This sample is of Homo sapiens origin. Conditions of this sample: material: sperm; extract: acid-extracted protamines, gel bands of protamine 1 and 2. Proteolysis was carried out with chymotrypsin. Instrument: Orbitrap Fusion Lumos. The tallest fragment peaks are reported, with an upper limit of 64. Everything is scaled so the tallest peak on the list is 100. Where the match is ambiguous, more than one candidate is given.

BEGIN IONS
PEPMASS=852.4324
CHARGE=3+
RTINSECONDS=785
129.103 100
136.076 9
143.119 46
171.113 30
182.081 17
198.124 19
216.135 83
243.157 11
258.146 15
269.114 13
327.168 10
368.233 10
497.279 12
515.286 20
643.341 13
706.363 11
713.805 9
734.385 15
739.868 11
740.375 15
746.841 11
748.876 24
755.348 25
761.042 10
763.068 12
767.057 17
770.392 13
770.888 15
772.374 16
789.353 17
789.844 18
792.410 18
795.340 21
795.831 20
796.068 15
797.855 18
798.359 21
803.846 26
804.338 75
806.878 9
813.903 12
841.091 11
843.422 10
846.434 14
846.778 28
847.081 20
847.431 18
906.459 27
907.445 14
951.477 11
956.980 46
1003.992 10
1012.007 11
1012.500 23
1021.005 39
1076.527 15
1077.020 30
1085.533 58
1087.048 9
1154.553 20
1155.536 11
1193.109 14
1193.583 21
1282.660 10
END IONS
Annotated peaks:
m/z 182.081: y(1)
m/z 269.114: y(2)
m/z 1154.553: y(11)
m/z 1282.660: y(12)
m/z 906.459: y(18)^2+
m/z 956.980: y(19)^2+
m/z 1021.005: y(20)^2+
m/z 1085.533: y(21)^2+
m/z 1193.109: y(23)^2+
m/z 171.113: b(2)
m/z 258.146: b(3)
m/z 515.286: b(5)
m/z 643.341: b(6)
m/z 795.340: y(8)-H2O
m/z 1012.007: y(20)-H2O^2+
m/z 1012.500: y(20)-NH3^2+
m/z 1076.527: y(21)-H2O^2+
m/z 1077.020: y(21)-NH3^2+
m/z 368.233: b(4)-H2O
m/z 497.279: b(5)-H2O
m/z 143.119: a(2)
m/z 846.434: p-H2O^3+
m/z 136.076: imm Y
Best hit: GLSKEQTSVSGAQKGRKQGGSQSSY (90%)
Molecular formula: C104H175N35O40; Calculated mass: 2554.2736 Da; Cleavages seen: 10 of 24; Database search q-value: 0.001